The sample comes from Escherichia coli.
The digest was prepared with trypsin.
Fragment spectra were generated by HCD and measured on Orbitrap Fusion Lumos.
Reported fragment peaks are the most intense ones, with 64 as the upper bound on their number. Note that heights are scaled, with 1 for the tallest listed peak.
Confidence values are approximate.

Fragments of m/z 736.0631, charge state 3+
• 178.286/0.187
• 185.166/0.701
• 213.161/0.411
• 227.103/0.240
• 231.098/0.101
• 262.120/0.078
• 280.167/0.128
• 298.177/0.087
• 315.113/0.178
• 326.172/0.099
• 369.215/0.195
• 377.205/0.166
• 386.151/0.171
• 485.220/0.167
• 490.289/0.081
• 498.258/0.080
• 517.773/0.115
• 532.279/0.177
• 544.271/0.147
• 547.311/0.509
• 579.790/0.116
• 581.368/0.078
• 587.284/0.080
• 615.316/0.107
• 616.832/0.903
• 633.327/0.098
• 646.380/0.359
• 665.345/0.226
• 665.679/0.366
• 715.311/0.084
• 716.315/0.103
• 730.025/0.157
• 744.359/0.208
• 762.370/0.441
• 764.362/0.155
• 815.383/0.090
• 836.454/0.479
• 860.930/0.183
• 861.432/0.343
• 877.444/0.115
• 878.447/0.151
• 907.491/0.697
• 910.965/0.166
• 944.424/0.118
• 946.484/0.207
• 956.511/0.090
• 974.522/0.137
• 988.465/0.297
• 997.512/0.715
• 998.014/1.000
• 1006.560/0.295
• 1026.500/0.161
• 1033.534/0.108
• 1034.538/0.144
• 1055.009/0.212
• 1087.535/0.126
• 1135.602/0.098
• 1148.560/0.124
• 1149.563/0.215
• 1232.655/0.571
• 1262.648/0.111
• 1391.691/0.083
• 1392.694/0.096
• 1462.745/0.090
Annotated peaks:
185.166 a(2)
213.161 b(2)
227.103 int(EP)
231.098 int(TE)
262.120 int(AW[Trp->Kynurenin])
280.167 int(IPS-H2O)
298.177 int(IPS)
326.172 int(PEV)
369.215 int(PSIA)
377.205 y(3)
490.289 y(4)
532.279 int(PSIAY)
547.311 y(5)
581.368 b(6)
587.284 int(PEVAW[Trp->Kynurenin])
616.832 y(11)(2+)
633.327 int(PSIAYT)
646.380 y(6)
665.345 y(18)(3+)
665.679 y(18)(3+) 13C
836.454 y(7)
907.491 y(8)
956.511 b(9)-H2O
974.522 b(9)
997.512 y(18)(2+)
998.014 y(18)(2+) 13C
1006.560 y(9)
1135.602 y(10)
1232.655 y(11)
1462.745 y(13)
ID: VIPSIAYTEPEVAW[Trp->Kynurenin]VGLTEK
P(correct): 90%
Modifications: oxidation to kynurenine on W14; Formula: C102H160N22O32; Theoretical neutral mass: 2205.1569 Da; Matched intensity: 63%; Bonds covered: 12 of 19; Protein's organism: Escherichia coli; Observed mass: 2205.167 Da; Order not fixed by the main ion series: V1-I2, P3-A6, T8-E9, T18-K20